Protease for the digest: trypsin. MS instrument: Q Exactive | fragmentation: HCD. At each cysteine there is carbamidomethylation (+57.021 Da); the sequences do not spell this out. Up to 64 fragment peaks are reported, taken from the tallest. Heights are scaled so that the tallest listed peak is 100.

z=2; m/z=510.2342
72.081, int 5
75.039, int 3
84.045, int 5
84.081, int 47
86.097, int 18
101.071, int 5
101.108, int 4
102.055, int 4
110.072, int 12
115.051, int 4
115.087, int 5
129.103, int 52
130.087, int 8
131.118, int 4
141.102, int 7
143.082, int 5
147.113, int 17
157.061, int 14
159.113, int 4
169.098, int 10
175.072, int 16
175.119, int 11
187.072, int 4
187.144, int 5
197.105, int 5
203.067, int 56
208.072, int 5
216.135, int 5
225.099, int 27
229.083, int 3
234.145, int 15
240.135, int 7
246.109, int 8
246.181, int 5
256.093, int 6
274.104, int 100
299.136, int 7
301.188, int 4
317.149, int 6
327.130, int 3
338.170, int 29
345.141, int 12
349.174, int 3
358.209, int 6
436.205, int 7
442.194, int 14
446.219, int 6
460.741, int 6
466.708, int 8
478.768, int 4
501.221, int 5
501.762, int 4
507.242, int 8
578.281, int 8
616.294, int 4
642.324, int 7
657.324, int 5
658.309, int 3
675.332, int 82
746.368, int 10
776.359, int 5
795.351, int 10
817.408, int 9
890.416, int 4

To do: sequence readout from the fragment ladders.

Given a precursor m/z of 510.2342 and a charge of 2+, the neutral mass equals 1018.454 Da.

y series, C-terminal end first, starting from the mass of water plus a proton (19.018):
y1 147.113: +128.095 = K
y2 234.145: +87.032 = S
y3 349.174: +115.029 = D
y4 436.205: +87.031 = S
y5 507.242: +71.037 = A
y6 578.281: +71.039 = A
y7 675.332: +97.051 = P
y8 746.368: +71.036 = A
y9 817.408: +71.040 = A
End of the y ladder to MH+: 202.05 = perhaps D + S (order unknown)

b series, read from the N-terminus, beginning at a proton (1.007):
b2 203.067: +202.060 = perhaps A + M, or D + S (order unknown)
b3 274.104: +71.037 = A
b4 345.141: +71.037 = A
b5 442.194: +97.053 = P

From these steps alone: [202.060]AAPAASDSK.

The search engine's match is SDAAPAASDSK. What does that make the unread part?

202.060 Da is SD, whose residues add up to 202.059.
Its calculated mass is 1018.457 Da, and the precursor gives 1018.454.

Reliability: very high, 99%
Ion assignments: 84.081 imm(K-NH3), 101.108 imm(K), 115.087 internal-AA-CO, 129.103 y(1)-H2O, 130.087 y(1)-NH3, 141.102 internal-AP-CO, 143.082 internal-AA, 147.113 y(1), 169.098 internal-AP, 175.072 a(2), 187.072 internal-DA, 203.067 b(2), 216.135 y(2)-H2O, 234.145 y(2), 240.135 internal-AAP, 246.109 a(3), 256.093 b(3)-H2O, 274.104 b(3), 317.149 a(4), 327.130 b(4)-H2O, 338.170 y(7)^2, 345.141 b(4), 349.174 y(3), 436.205 y(4), 442.194 b(5), 507.242 y(5), 578.281 y(6), 657.324 y(7)-H2O, 658.309 y(7)-NH3, 675.332 y(7), 746.368 y(8), 817.408 y(9)